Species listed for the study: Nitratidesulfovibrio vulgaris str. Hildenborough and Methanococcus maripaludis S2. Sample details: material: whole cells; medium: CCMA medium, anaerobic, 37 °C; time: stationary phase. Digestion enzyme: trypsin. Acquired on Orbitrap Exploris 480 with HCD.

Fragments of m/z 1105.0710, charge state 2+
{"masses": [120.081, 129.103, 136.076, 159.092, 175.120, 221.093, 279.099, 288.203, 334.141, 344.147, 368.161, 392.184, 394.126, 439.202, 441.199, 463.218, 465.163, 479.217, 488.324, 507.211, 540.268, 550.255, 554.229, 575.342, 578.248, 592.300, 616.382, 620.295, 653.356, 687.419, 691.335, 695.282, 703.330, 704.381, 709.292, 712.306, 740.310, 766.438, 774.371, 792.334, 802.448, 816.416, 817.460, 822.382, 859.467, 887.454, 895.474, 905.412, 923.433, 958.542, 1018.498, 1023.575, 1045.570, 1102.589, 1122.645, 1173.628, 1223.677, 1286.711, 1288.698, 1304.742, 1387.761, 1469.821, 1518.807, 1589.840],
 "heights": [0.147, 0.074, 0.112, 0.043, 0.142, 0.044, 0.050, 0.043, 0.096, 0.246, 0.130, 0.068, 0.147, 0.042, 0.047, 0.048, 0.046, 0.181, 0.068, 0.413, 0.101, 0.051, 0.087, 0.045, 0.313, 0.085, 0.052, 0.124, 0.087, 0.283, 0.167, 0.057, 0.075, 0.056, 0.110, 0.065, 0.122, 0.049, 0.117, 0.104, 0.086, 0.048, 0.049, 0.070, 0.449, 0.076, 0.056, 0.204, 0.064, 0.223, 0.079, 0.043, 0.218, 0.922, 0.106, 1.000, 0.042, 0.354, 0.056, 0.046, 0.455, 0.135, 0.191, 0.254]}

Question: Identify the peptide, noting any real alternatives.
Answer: IDDYIAMTIAGSVGDAQSLIR
Match confidence: 0.99

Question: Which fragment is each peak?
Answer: imm Y (136.076), y1 (175.120), internal DY (279.099), y2 (288.203), b3 (344.147), internal DYI (392.184), internal DDY (394.126), internal DYIA (463.218), a4 (479.217), y4 (488.324), b4 (507.211), a5 (592.300), y5 (616.382), b5 (620.295), y6 (687.419), b6 (691.335), y7 (802.448), b7 (822.382), y8 (859.467), b8-H2O (905.412), y9 (958.542), b9-H2O (1018.498), y10 (1045.570), y11 (1102.589), y12 (1173.628), y13 (1286.711), y14 (1387.761), y15 (1518.807), y16 (1589.840)

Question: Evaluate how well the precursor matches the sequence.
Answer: The mass error is +8.1 ppm, as the calculated m/z is 1105.0621.

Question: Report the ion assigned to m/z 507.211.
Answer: The signal at m/z 507.211 corresponds to b4, namely the first 4 residues (IDDY), charge 1+.

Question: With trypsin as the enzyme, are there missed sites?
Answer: No missed cleavages.